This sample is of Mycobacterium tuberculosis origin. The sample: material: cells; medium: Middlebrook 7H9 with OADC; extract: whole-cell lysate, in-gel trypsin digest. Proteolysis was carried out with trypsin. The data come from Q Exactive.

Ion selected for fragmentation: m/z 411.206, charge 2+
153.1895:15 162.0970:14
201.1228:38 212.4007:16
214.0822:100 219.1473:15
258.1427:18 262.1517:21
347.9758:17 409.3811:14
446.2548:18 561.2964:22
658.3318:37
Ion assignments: [(446.2548, "y4"), (561.2964, "y5 +D"), (658.3318, "y6 +P"), (258.1427, "y2-H2O")]
Candidate: YPDGLEK
How sure: high, 99%
Runners-up: none found
Modified residues: none; Molecular formula: C37H56N8O13; Monoisotopic mass: 820.3967 Da; Explained intensity: 28%; Bond coverage: 3 of 6; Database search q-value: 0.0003; Protein: NADH-quinone oxidoreductase subunit I (nuoI, P9WJG9); Location: 74-80; Measured neutral mass: 820.397 Da; Order not fixed by the main ion series: G4-K7